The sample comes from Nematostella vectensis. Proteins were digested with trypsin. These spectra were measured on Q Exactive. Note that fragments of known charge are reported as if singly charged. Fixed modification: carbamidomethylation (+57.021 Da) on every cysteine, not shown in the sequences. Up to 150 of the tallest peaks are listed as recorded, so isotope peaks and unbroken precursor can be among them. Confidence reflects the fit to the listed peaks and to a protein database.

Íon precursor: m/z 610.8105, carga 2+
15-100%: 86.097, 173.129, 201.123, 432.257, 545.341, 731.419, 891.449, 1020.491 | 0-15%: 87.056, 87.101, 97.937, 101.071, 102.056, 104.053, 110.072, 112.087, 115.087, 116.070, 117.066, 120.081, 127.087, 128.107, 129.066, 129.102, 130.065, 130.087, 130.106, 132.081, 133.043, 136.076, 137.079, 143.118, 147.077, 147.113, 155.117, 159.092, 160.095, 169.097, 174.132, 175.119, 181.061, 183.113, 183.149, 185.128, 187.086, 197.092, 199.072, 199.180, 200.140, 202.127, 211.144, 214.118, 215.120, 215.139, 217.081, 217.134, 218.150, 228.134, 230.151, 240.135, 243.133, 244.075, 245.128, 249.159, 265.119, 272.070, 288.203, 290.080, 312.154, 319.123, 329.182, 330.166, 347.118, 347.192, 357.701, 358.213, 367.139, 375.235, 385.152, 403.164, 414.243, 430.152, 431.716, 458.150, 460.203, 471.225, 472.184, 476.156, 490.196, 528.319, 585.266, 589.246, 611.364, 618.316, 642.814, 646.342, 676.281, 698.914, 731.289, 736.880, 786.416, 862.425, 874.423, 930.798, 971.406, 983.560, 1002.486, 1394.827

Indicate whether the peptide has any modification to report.
No modification to report.

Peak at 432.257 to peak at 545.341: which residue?
Peak-to-peak difference 113.084; matches leucine or isoleucine (L/I), residue mass 113.084.

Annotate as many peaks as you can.
175.119 (y(1)); 288.203 (y(2)); 375.235 (y(3)); 432.257 (y(4)); 545.341 (y(5)); 731.419 (y(6)); 891.449 (y(7)); 1020.491 (y(8)); 201.123 (b(2)); 330.166 (b(3)); 490.196 (b(4)); 676.281 (b(5)); 358.213 (y(3)-NH3); 414.243 (y(4)-H2O); 528.319 (y(5)-NH3); 357.701 (y(6)-NH3²⁺); 874.423 (y(7)-NH3); 1002.486 (y(8)-H2O); 183.113 (b(2)-H2O); 312.154 (b(3)-H2O); 472.184 (b(4)-H2O); 173.129 (a(2)); 215.139 (internal-LE-CO); 243.133 (internal-LE); 272.070 (internal-EC-H2O); 290.080 (internal-EC); 319.123 (internal-CW-CO); 347.118 (internal-CW); 385.152 (internal-LEC-H2O); 403.164 (internal-LEC); 458.150 (internal-ECW-H2O); 460.203 (internal-CWL); 476.156 (internal-ECW); 589.246 (internal-LECW); 86.097 (imm L/I); 102.056 (imm E); 112.087 (imm R-NH3); 133.043 (imm C(cam)); 159.092 (imm W); 87.101 (imm L/I M+1); 160.095 (imm W M+1); 174.132 (a(2) M+1); 202.127 (b(2) M+1)

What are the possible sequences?
1) SLECWLGSLR (0.99)

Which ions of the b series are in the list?
b2, b3, b4 and b5.

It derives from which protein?
Leucine-rich repeat-containing protein 40 (NEMVEDRAFT_v1g159727, A7RKB1), residues 160 to 169.